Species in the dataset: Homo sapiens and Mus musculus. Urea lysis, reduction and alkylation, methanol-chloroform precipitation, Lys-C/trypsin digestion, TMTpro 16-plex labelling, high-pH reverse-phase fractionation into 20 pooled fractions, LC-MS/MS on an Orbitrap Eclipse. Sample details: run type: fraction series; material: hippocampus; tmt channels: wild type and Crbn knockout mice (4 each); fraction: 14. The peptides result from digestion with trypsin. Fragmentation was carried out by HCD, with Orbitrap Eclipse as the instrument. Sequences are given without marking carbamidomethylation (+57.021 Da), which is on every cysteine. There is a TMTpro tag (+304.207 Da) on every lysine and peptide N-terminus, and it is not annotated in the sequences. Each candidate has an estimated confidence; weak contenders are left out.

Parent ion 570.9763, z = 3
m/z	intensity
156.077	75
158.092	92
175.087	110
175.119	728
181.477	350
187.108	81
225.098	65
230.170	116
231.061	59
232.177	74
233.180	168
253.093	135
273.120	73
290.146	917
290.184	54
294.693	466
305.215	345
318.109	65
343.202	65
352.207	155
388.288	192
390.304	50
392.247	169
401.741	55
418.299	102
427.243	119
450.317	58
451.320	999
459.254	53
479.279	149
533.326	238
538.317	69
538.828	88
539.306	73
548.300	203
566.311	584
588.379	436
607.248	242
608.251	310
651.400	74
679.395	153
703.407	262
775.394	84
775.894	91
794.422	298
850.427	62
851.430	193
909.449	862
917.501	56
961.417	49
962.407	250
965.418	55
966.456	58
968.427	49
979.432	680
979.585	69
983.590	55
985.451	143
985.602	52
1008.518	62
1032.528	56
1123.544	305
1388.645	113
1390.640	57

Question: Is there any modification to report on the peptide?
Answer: No modifications to list.

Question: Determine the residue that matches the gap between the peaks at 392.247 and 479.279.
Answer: A difference of 87.032 is observed; it matches serine (S), residue mass 87.032.

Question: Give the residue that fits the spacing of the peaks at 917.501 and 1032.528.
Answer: With a residue mass of 115.027, aspartate (D) matches the gap of 115.027.

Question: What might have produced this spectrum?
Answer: SSSLDDVDHK
P(correct): 0.99

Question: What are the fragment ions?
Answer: internal DH-CO (225.098); internal DD (231.061); internal DH (253.093); y2++ (294.693); cleaved tag (305.215); y3-H2O++ (343.202); y3++ (352.207); b1+ (392.247); y4++ (401.741); y1+ (451.320); y5++ (459.254); b2+ (479.279); a3+ (538.317); b3-H2O+ (548.300); b3+ (566.311); y2+ (588.379); a4+ (651.400); b4+ (679.395); y3+ (703.407); b5+ (794.422); b6+ (909.449); y5+ (917.501); b7+ (1008.518); y6+ (1032.528); b8+ (1123.544)